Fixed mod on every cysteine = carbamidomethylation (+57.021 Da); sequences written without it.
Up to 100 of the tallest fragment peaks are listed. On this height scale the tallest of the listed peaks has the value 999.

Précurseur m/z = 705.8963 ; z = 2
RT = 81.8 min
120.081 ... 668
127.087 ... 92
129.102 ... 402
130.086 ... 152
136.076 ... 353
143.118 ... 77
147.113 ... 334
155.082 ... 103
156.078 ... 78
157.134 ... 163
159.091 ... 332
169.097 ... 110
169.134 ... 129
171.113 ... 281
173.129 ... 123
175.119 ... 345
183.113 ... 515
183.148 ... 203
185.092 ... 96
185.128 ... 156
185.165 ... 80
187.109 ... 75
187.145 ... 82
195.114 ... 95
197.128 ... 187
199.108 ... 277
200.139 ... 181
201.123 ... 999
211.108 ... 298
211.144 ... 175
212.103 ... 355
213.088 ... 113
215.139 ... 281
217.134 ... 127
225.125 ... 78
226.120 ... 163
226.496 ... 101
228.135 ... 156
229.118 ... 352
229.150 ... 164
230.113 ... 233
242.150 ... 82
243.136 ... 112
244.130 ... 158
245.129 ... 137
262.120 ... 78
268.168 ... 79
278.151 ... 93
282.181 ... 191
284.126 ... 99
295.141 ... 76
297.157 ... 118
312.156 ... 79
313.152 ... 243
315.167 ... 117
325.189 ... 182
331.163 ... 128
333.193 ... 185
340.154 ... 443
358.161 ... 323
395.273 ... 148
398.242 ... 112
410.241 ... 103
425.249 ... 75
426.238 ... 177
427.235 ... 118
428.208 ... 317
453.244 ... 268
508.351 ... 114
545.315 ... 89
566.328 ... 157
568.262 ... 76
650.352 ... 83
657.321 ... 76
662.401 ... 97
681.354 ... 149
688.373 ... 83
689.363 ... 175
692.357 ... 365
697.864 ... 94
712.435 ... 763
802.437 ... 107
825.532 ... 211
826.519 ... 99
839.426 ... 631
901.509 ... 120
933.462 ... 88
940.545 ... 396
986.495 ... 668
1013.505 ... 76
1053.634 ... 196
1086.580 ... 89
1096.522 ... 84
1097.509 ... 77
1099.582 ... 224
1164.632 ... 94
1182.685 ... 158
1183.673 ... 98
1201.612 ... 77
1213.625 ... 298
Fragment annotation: 129.102 is y1-18 | 130.086 is y1-17 | 147.113 is y1 | 201.123 is a2 | 211.108 is b2-18 | 229.118 is b2 | 325.189 is internal LPN | 340.154 is b3-18 | 358.161 is b3 | 453.244 is internal LPNQ | 566.328 is internal PNQLI | 568.262 is b5-18 | 712.435 is y6 | 940.545 is y8 | 1053.634 is y9 | 1182.685 is y10
Peptide candidates:
* EVEIDLPNQLIK (near certain, 99%)
Monoisotopic mass: 1409.7766 Da; Precursor error: +1.0 ppm; Bonds covered: 5 of 11; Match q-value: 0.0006; Residues the ladder does not order: E1-V2, D5-L6, P7-I11

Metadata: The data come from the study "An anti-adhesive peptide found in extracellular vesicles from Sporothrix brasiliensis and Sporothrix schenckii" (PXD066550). The sample under study is from Sporothrix sp. Extracellular vesicles were isolated from two sporotrichosis agents, Sporothrix brasiliensis and Sporothrix schenckii, grown on solid medium, and their protein cargo was characterised by label-free proteomics to find shared and species-specific components. Three biological replicates per species were run, mostly in technical duplicate. EVs lyophilized, bead-lysed in 8 M urea, reduced (DTT), alkylated (iodoacetamide), trypsin-digested, stage-tip desalted; nanoLC C18 90-min gradient on Orbitrap Exploris 480, DDA with HCD. The protease here was trypsin. Run on Orbitrap Exploris 480, fragmented with HCD.